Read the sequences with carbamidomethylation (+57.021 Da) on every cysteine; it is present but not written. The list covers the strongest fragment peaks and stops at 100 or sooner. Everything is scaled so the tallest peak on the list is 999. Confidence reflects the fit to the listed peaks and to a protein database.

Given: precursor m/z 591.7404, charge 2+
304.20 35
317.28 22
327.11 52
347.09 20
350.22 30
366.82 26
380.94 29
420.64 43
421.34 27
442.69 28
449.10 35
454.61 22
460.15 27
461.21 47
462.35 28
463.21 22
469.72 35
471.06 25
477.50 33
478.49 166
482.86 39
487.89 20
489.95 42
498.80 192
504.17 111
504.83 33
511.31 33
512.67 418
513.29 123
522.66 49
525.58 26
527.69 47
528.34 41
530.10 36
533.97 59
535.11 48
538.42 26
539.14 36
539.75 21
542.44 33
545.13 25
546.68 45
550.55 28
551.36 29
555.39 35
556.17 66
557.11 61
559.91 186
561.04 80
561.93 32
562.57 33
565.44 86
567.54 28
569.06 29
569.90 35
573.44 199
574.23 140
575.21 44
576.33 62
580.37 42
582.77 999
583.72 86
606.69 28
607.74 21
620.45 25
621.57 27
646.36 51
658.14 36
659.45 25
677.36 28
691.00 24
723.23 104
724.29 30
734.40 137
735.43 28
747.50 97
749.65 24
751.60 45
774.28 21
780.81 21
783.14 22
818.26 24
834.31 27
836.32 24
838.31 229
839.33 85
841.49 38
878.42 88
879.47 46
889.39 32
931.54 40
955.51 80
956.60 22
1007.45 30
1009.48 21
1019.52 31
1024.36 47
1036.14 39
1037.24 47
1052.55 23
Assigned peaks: 327.11 (b3-H2O); 347.09 (y3); 460.15 (b4); 461.21 (y4); 512.67 (y8^2); 576.33 (y5); 582.77 (precursor-H2O^2); 723.23 (y6); 724.29 (y6 isotope); 818.26 (b7-H2O); 836.32 (b7); 838.31 (y7); 839.33 (y7 isotope); 889.39 (b8-H2O); 1024.36 (y8)
Top hit: ASWDM(+15.99)DNAEK, probability 0.99
Calculated mass: 1181.4659 Da | Intensity explained: 35% | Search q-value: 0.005 | Source protein: peptidylprolyl isomerase (KP509_39G059500, A0A8T2Q1T4) | Position in protein: 393-402 | Measured neutral mass: 1181.466 Da

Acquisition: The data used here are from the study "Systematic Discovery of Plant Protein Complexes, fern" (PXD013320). The analysed material came from Ceratopteris richardii. Experimental condition: run type: fraction series; material: frond extract; extract: native extract, size exclusion chromatography. Protein digestion was performed with trypsin. For these measurements the instrument was Orbitrap Fusion. Fragments were measured at unit resolution, so match them within 0.5 m/z.